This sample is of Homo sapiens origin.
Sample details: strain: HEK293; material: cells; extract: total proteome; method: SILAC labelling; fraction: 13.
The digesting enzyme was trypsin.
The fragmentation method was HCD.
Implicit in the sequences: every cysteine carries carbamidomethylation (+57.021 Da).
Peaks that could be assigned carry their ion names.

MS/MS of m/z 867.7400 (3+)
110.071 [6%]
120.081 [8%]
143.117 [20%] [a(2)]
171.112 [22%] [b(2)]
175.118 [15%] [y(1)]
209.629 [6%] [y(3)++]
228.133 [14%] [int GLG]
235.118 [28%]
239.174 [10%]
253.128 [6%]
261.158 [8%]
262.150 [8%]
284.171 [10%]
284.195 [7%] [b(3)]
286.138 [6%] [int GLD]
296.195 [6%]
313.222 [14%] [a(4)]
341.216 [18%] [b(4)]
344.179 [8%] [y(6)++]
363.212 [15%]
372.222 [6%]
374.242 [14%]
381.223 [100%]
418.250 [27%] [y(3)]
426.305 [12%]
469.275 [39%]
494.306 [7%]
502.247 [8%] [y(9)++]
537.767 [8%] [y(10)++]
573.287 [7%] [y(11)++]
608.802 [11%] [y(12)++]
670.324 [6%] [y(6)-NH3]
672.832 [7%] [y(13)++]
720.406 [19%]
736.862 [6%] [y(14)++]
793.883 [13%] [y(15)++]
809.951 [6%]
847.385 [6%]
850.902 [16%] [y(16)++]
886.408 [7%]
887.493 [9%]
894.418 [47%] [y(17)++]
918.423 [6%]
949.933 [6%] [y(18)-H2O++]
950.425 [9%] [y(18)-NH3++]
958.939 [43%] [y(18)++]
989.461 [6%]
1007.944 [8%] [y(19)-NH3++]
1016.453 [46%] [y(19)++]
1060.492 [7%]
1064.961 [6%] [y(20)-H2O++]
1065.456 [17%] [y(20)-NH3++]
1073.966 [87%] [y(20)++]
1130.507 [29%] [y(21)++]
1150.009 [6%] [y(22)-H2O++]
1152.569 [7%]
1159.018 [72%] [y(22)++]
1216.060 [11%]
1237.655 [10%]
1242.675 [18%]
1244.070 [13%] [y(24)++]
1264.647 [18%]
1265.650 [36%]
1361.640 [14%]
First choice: LGLGLDDESNNQQAAATQSPGDSRR at M+1
Posterior probability: 0.90
Could also be: none
Mods: none; Monoisotopic mass: 2599.2222 Da; Intensity explained: 58%; Bonds covered: 19 of 24; From protein: Histone acetyltransferase p300 (EP300, Q09472); Location: 1708-1732; Organism: Homo sapiens; Observed mass: 2600.198 Da (M+1 peak); Order not shown by the fragments: T17-S19, P20-D22, S23-R24